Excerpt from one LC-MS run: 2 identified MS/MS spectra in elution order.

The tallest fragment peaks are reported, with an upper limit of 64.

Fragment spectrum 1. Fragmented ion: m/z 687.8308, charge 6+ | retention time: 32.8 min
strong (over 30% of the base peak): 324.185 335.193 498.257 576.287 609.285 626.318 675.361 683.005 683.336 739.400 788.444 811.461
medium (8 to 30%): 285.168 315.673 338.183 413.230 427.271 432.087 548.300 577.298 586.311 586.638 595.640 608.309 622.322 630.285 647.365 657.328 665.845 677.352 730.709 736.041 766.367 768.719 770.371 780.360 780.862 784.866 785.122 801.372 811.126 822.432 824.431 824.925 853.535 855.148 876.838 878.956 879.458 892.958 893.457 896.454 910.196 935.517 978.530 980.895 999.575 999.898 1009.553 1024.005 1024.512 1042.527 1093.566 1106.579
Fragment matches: 335.193: y3 +STK | 498.257: y4 +Y | 626.318: y5 +Q | 739.400: y6 +L | 1042.527: y9 +GVM[Oxidation] | 801.372: y14^2 | 285.168: b3 +AGR | 413.230: b4 +Q | 576.287: b5 +Y | 675.361: b6 +V | 338.183: b6^2 | 788.444: b7 +I | 935.517: b8 +F | 1106.579: b10 +GN | 622.322: b11^2 +H | 665.845: b12^2 +S | 824.431: b15^2 +LFG | 892.958: b16^2 +H | 595.640: b16^3 | 1024.005: b18^2 +FD | 683.005: b18^3 | 768.719: b20^3 +WA | 608.309: y5-H2O | 609.285: y5-NH3 | 978.530: y9-CH4SO | 1024.512: y9-H2O | 657.328: b12-NH3^2 | 548.300: a5 | 647.365: a6 | 683.336: b18^3 iso1 | 893.457: b16^2 iso1
Top candidate: AGRQYVIFGNHSLFGHFDWANTGYSHDGVM[Oxidation]LQYSTK isolated at M+2 (fairly high)
Calculated mass: 4118.9122 Da
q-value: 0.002
Protein match: Alginate export domain-containing protein (NITMOv2_4425, A0A0K2GIM6)
Location: 217-252

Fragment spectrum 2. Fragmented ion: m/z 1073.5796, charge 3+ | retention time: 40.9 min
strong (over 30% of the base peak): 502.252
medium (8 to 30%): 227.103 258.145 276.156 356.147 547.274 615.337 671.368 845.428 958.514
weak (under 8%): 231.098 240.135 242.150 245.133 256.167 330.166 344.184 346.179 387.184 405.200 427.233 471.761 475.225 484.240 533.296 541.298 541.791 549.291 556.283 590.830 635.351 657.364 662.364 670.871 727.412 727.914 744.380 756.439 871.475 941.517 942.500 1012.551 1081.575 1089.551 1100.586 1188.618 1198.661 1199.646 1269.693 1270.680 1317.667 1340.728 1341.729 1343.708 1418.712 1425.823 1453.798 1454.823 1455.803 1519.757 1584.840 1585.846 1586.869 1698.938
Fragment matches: 276.156: y2 +EK | 405.200: y3 +E | 502.252: y4 +P | 615.337: y5 +I | 744.380: y6 +E | 845.428: y7 +T | 958.514: y8 +I | 1089.551: y9 +M | 1188.618: y10 +V | 1317.667: y11 +E | 1418.712: y12 +T | 1519.757: y13 +T | 756.439: b7 | 941.517: b9 +NA | 1012.551: b10 +A | 1198.661: b12 +SV | 1269.693: b13 +A | 635.351: b13^2 | 1340.728: b14 +A | 670.871: b14^2 | 727.412: b15^2 +L | 1584.840: b16 +M | 258.145: y2-H2O | 387.184: y3-H2O | 484.240: y4-H2O | 427.233: b4-NH3 | 1081.575: b11-H2O | 541.298: b11-H2O^2 | 541.791: b11-NH3^2 | 590.830: b12-H2O^2 | 662.364: b14-NH3^2 | 227.103: PE internal | 231.098: TE internal | 242.150: LQ internal | 245.133: LM internal | 256.167: AAL internal | 330.166: TEV internal | 344.184: ITE internal | 346.179: MLT internal | 356.147: PEE internal | 475.225: MITE internal | 671.368: b14^2 iso1 | 727.914: b15^2 iso1 | 1341.729: b14 iso1 | 1585.846: b16 iso1
Top candidate: VSRTALQNAASVAALMLTTEVMITEIPEEK isolated at M+2 (high)
Calculated mass: 3215.6782 Da
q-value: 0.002
Protein match: Chaperonin GroEL (groEL, A0A0K2G9S5)
Location: 498-527

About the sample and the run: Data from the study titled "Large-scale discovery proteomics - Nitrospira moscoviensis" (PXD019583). The sample material stems from Nitrospira moscoviensis. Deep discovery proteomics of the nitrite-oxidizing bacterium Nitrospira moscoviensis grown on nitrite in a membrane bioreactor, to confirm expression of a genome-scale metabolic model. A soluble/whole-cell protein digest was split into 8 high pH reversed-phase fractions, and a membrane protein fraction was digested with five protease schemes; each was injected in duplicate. Conditions of this sample: strain: M-1; genome: NZ_CP011801.1; material: cells; medium: NOB mineral salts medium with nitrite; setting: membrane bioreactor, steady state; extract: membrane protein fraction (DDM solubilised). The sample was digested using trypsin. Recorded on Q Exactive.